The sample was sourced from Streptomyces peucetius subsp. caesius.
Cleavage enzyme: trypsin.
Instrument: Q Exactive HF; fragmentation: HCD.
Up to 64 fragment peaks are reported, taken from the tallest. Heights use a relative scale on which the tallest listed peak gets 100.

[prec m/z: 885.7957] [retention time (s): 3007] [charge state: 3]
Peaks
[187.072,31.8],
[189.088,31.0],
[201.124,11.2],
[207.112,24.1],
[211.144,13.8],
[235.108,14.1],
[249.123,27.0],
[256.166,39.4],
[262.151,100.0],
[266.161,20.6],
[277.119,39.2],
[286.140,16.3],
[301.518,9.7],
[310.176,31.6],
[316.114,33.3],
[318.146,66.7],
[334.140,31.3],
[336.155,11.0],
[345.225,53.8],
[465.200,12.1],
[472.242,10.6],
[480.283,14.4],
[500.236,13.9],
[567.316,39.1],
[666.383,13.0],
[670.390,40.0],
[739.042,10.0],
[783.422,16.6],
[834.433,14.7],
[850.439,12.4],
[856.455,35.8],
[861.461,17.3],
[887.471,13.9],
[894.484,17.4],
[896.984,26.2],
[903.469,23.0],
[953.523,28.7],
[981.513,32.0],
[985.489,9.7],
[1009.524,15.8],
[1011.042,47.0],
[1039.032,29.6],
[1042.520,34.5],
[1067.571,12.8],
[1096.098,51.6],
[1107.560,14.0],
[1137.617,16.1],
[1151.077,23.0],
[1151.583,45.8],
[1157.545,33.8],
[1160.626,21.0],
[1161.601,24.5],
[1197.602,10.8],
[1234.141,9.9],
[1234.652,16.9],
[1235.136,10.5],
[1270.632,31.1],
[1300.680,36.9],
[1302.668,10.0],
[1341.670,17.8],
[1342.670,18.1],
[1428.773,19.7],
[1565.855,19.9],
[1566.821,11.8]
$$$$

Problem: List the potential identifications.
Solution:
1. TSFEGIDIAGVHKYKDEVVSGLYK (very strong, 99%)

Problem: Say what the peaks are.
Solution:
b2+ 189.088
internal GID 286.140
y2+ 310.176
b3-H2O+ 318.146
internal FEG 334.140
b3+ 336.155
b4+ 465.200
internal KDEV 472.242
y4+ 480.283
y5+ 567.316
y6+ 666.383
y13++ 783.422
y15++ 861.461
y8+ 894.484
y16++ 896.984
y17++ 953.523
y9+ 1009.524
y18++ 1011.042
y19++ 1067.571
y20++ 1096.098
y10+ 1137.617
y21++ 1160.626
y22++ 1234.141
y22++ isotope 1234.652
y11+ 1300.680
y12+ 1428.773
y13+ 1565.855

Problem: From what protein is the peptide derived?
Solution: Dihydrolipoyl dehydrogenase (lpdA, A0ABY6I409), residues 77 to 100.

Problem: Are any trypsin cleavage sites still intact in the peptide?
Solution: It contains 2, located after K13 and K15.

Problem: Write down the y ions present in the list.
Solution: y2, y4, y5, y6, y8, y9, y10, y11, y12, y13, y15, y16, y17, y18, y19, y20, y21 and y22.